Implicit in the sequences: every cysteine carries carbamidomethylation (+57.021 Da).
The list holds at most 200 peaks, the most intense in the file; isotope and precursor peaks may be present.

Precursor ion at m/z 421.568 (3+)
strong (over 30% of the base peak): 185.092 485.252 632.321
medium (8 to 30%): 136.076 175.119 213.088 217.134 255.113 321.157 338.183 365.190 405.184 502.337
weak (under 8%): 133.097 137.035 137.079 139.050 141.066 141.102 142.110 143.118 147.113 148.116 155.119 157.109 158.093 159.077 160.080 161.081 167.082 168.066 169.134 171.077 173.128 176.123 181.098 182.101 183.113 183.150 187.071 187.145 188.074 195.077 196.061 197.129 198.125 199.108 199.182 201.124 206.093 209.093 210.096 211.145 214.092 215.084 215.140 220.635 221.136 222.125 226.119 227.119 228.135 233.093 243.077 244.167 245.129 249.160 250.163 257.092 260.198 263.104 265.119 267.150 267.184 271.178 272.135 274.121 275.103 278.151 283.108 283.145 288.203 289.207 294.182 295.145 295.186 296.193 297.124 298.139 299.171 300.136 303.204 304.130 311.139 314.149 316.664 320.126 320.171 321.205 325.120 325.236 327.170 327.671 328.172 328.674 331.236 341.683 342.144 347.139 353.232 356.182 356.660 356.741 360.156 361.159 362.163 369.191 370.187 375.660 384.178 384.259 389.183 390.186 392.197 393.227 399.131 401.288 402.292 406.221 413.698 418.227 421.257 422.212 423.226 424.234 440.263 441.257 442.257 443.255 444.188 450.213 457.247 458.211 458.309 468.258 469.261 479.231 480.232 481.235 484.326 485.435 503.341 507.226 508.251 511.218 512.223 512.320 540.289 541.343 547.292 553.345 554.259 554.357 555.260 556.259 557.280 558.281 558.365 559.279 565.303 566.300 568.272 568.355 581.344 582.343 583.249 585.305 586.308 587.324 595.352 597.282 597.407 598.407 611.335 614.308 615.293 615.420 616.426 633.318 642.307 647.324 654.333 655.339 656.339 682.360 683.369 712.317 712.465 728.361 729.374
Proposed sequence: DRPVLPQYFK, probability 0.70
Observed mass: 1261.682 Da
Peak assignments:
* 147.113 = y1
* 294.182 = y2
* 457.247 = y3
* 585.305 = y4
* 682.360 = y5
* 341.683 = y5(2+)
* 272.135 = b2
* 369.191 = b3
* 468.258 = b4
* 581.344 = b5
* 255.113 = b2-NH3
* 226.119 = b4-NH3(2+)
* 440.263 = a4
* 553.345 = a5
* 353.232 = internal RPV
* 389.183 = internal PQY
* 136.076 = immonium Y
* 137.079 = immonium Y isotope
* 148.116 = y1 isotope
* 295.186 = y2 isotope
* 390.186 = internal PQY isotope
* 469.261 = b4 isotope
* 582.343 = b5 isotope
* 586.308 = y4 isotope
* 683.369 = y5 isotope

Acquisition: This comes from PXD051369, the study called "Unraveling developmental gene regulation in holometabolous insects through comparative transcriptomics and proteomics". Species of origin: Bombyx mori. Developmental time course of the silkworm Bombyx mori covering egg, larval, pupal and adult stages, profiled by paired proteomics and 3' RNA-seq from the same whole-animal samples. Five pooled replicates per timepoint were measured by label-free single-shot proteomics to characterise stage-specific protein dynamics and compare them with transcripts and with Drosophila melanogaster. Digest: trypsin. Instrument: Orbitrap Exploris 480, HCD.